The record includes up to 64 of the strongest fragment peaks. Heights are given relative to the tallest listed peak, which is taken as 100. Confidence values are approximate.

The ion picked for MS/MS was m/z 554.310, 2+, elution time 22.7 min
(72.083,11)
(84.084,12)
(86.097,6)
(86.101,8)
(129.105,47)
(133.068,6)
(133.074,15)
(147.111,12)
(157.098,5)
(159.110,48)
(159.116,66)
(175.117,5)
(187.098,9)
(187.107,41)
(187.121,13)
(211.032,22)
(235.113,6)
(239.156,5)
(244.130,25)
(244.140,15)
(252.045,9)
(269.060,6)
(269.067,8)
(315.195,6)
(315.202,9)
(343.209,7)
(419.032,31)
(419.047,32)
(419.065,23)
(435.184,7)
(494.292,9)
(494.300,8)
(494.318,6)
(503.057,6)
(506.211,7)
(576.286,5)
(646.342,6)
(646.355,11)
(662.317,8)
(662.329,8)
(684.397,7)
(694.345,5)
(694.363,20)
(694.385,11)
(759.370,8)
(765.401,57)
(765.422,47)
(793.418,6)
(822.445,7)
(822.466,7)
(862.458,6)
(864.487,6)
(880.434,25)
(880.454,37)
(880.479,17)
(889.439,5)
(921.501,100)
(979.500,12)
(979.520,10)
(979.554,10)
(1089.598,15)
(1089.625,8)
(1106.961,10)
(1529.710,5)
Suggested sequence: SVGVAAEYAIK
Reliability: 0.85
Calculated mass: 1106.5972 Da
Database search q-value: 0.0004
Precursor neutral mass: 1106.605 Da
Order not fixed by the main ion series: S1-V2, A6-E7, Y8-I10
Fragment assignments:
  921.501 y9
  159.110 a2
  765.422 y7
  187.107 b2
  244.130 b3
  147.111 y1
  694.385 y6
  72.083 immonium V
  494.300 y4
  759.370 b8-18
  86.097 immonium L/I
  864.487 y8

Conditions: Sample organism: Streptomyces globisporus. Streptomyces isolates from the rhizosphere of wild medicinal plants are screened for novel bioactive compounds, with shotgun proteomics used to support discovery and characterization. Isolates were grown in ISP-4 broth for three days and their intracellular proteins were profiled. Conditions of this sample: material: mycelium; setting: rhizosphere isolate of wild medicinal plants; medium: ISP-4 broth; time: 3 days growth; extract: intracellular proteins, tryptic digest. Digestion enzyme: trypsin. Data were collected on TripleTOF 5600.